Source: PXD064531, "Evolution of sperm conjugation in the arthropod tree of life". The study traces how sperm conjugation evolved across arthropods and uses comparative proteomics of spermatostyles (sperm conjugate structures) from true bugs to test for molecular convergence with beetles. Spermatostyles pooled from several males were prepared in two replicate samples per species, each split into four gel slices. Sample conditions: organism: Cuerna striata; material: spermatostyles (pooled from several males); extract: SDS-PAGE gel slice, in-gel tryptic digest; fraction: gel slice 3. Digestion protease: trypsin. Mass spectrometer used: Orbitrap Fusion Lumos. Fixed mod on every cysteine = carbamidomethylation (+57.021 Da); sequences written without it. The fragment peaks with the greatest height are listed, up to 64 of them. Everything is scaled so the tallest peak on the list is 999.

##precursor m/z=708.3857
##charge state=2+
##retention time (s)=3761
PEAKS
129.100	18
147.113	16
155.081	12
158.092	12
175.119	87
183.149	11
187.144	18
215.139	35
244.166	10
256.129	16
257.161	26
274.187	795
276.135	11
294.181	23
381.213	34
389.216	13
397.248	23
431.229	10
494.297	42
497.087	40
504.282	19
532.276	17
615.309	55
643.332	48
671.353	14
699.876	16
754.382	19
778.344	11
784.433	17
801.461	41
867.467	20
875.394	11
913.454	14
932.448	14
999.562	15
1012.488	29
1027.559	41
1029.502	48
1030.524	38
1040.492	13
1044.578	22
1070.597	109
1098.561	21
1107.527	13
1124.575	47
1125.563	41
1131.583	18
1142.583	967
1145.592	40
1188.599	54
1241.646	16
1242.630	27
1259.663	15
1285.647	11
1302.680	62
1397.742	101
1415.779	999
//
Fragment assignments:
175.12	y1
274.19	y2
389.22	y3
615.31	y5
1302.68	y11
532.28	b5
801.46	b7
1027.56	b9
1142.58	b10
1241.65	b11
158.09	y1-NH3
257.16	y2-NH3
754.38	y6-NH3
867.47	y7-NH3
1030.52	y8-NH3
1131.58	y9-NH3
1188.60	y10-NH3
1285.65	y11-NH3
643.33	y11-NH3^2
784.43	b7-NH3
1124.58	b10-H2O
1125.56	b10-NH3
183.15	a2
504.28	a5
999.56	a9
699.88	prec-NH3^2
155.08	internal PG
256.13	internal PGT
Top candidate: LPGTYLRPEDVR, probability 0.99
Modifications: none
Calculated monoisotopic mass: 1414.7569 Da
Precursor error: -0.0 ppm
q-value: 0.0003
Source protein: NADP-dependent oxidoreductase domain-containing protein (g.36223, A0A1B6FRX0)
Protein positions: 86-97
Measured neutral mass: 1414.757 Da
Order not fixed by the main ion series: P2-Y5, L6-R7, P8-E9